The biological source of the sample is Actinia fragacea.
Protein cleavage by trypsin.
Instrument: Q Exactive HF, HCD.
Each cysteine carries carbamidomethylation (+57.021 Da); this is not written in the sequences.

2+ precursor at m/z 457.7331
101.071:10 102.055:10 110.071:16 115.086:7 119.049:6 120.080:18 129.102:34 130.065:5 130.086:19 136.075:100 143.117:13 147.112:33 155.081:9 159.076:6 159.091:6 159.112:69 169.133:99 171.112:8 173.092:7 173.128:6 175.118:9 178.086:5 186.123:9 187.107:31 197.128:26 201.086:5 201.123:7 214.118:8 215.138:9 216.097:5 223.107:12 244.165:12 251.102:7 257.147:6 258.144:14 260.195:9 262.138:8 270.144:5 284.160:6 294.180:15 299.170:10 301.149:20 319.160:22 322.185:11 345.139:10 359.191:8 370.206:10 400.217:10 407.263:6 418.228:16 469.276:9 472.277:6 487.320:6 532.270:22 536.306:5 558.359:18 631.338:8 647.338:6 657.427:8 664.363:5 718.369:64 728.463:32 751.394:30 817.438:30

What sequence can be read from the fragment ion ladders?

Precursor m/z 457.7331 at 2+ works out to 913.452 Da neutral mass.

y ladder, read from the C-terminal end, beginning with water plus a proton (19.018):
y1 147.112: +128.094 = K
y2 294.180: +147.068 = F
y3 407.263: +113.083 = L/I
y4 536.306: +129.043 = E
y5 664.363: +128.057 = Q
y6 751.394: +87.031 = S
The gap from the last y ion to the whole peptide (MH+) is 163.06, which corresponds to Y

Peptide match YSQELFK; calc. mass 913.455 Da. Caveat: nothing in these steps tells L from I.

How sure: 0.99
Peak annotations:
101.071	Imm-Q
102.055	Imm-E
120.080	Imm-F
129.102	y1-H2O
130.086	y1-NH3
136.075	Imm-Y
147.112	y1
223.107	a2
251.102	b2
294.180	y2
345.139	int(SQE)
407.263	y3
536.306	y4
647.338	y5-NH3
664.363	y5
751.394	y6
Likely also present: SVAVAGAVIK/2 at m/z 457.79, with b2 187.107, b3 258.144, y2 260.195, y5 487.320, y6 558.359, y7 657.427, y8 728.463